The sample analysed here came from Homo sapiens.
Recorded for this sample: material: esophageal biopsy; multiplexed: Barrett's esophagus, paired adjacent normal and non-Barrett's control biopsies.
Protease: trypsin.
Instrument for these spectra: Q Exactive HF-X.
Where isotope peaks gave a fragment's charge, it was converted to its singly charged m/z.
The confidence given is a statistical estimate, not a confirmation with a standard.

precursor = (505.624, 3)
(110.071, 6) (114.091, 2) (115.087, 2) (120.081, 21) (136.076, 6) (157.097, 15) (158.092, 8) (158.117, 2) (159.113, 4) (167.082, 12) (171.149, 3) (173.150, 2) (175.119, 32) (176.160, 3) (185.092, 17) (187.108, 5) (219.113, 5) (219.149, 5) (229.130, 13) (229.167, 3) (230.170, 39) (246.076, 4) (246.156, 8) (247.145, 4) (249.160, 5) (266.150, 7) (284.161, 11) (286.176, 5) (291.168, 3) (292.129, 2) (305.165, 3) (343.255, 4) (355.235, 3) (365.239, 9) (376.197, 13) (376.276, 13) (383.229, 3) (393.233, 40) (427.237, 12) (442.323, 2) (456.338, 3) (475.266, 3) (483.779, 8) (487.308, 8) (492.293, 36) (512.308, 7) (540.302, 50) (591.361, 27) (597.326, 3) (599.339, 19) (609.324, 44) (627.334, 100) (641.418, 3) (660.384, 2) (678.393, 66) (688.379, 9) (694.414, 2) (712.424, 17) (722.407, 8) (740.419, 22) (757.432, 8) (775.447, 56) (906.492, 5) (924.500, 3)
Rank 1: (tmt)-YFSLPSVVFAR (very strong, 99%)
PTMs: a TMT 6/10/11-plex tag on the N-terminus
Theoretical neutral mass: 1513.8496 Da
Intensity explained: 87%
Bond coverage: 9 of 10
Observed mass: 1513.850 Da
Order not shown by the fragments: V8-F9
Peak assignments: 120.081 imm(F), 136.076 imm(Y), 157.097 int(PS-CO), 158.092 y1-NH3, 159.113 int(SV-CO), 167.082 int(PS-H2O), 175.119 y1, 185.092 int(PS), 187.108 int(SV), 219.113 int(FA), 219.149 int(VF-CO), 229.130 y2-NH3, 230.170 cleaved tag, 246.156 y2, 247.145 int(VF), 266.150 int(PSV-H2O), 284.161 int(PSV), 286.176 int(SVV), 365.239 a1, 376.197 y3-NH3, 383.229 int(PSVV), 393.233 b1, 475.266 y4-NH3, 492.293 y4, 512.308 a2, 540.302 b2, 591.361 y5, 599.339 a3, 609.324 b3-H2O, 627.334 b3, 660.384 y6-H2O, 678.393 y6, 712.424 a4, 722.407 b4-H2O, 740.419 b4, 757.432 y7-H2O, 775.447 y7, 906.492 b6-H2O, 924.500 b6